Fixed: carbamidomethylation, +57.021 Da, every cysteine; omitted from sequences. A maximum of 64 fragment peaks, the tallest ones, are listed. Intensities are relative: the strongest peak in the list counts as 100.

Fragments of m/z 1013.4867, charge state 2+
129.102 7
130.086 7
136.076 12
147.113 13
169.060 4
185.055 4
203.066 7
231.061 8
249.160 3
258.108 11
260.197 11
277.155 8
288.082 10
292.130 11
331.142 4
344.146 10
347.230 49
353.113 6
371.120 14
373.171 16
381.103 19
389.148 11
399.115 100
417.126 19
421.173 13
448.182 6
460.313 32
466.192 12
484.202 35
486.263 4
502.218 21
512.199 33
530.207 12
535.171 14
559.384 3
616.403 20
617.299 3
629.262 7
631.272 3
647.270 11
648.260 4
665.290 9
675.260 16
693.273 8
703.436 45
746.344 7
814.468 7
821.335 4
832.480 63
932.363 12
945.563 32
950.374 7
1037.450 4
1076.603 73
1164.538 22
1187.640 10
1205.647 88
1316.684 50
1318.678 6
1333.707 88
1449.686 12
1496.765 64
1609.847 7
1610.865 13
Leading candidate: EGN[Deamidated]DLYQEMIESGVISLK (0.98)
Modified residues: deamidation on N3
Error: -1.2 ppm
Explained intensity: 82%
Bonds covered: 14 of 17
Neutral mass: 2024.959 Da
Peak annotations:
399.115 → b4-H2O
1205.647 → y11
1333.707 → y12
1076.603 → y10
1496.765 → y13
832.480 → y8
1316.684 → y12-NH3
347.230 → y3
703.436 → y7
512.199 → b5-H2O
460.313 → y4
945.563 → y9
502.218 → a5
616.403 → y6
417.126 → b4
373.171 → int(ESGV)
675.260 → b6-H2O
147.113 → y1
421.173 → int(YQE)
530.207 → b5
136.076 → imm Y
932.363 → b8-H2O
292.130 → int(YQ)
260.197 → y2
389.148 → int(QEM)
258.108 → int(QE)
344.146 → int(N[Deamidated]DL)
1187.640 → y11-H2O
288.082 → int(GN[Deamidated]D)
231.061 → int(N[Deamidated]D)
693.273 → b6
277.155 → int(LY)
130.086 → y1-NH3
950.374 → b8
203.066 → int(N[Deamidated]D-CO)
814.468 → y8-H2O
1609.847 → y14
129.102 → y1-H2O
169.060 → b2-H2O
821.335 → b7
249.160 → int(LY-CO)
559.384 → y5

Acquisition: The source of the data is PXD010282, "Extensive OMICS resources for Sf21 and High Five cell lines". Species listed for the study: Spodoptera frugiperda and Trichoplusia ni. The sample: strain: High Five; material: cells; extract: tryptic peptides, high pH reversed-phase prefractionated; method: MaxQuant Andromeda peak list, HCD FTMS. Proteolytic enzyme: trypsin. Fragments with a clear isotope pattern were recalculated as singly charged ions.